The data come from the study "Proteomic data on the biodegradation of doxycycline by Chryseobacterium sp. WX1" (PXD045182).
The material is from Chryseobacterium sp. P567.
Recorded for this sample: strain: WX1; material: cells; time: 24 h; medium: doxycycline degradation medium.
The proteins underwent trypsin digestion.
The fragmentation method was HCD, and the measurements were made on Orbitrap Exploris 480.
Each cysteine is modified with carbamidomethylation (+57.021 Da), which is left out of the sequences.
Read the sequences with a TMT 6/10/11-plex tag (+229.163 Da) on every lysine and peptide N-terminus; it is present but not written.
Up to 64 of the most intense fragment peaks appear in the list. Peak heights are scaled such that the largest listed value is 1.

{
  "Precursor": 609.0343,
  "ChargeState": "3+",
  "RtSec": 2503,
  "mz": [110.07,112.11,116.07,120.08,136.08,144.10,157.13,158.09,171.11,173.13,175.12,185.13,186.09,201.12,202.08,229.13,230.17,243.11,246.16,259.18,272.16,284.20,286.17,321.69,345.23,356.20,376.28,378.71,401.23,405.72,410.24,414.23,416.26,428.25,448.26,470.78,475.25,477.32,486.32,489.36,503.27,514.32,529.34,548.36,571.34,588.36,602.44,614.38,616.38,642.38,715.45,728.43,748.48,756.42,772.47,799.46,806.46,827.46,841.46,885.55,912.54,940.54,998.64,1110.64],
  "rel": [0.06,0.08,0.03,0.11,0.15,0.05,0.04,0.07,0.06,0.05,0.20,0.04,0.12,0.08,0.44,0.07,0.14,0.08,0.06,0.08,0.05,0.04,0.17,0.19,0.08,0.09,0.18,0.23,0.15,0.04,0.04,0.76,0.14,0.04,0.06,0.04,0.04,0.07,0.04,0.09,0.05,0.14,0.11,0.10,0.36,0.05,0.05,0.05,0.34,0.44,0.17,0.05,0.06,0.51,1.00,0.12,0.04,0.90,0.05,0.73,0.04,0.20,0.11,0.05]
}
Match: GNLGANAILGVSLAVAR
Chance of being right: 0.99
Mods: only the fixed ones
Monoisotopic mass: 1824.0784 Da
Mass error: +1.5 ppm
Share of listed intensity explained: 67%
From protein: Enolase (eno, A0A411DND6)
Neutral mass: 1824.081 Da
Order not fixed by the main ion series: G1-N2
Peak labels: int. AI-CO (157.13), y1-NH3 (158.09), int. LG (171.11), int. SL-CO (173.13), y1 (175.12), int. AI (185.13), int. AN (186.09), int. SL (201.12), y2-NH3 (229.13), tag ion (230.17), int. GAN (243.11), y2 (246.16), int. SLA (272.16), int. ILG (284.20), y3 (345.23), b2 (401.23), y4 (416.26), a3 (486.32), b3 (514.32), y5 (529.34), b4 (571.34), a5 (614.38), y6 (616.38), b5 (642.38), y7 (715.45), a6 (728.43), b6 (756.42), y8 (772.47), a7 (799.46), b7 (827.46), y9 (885.55), a8 (912.54), b8 (940.54), y10 (998.64), b10 (1110.64)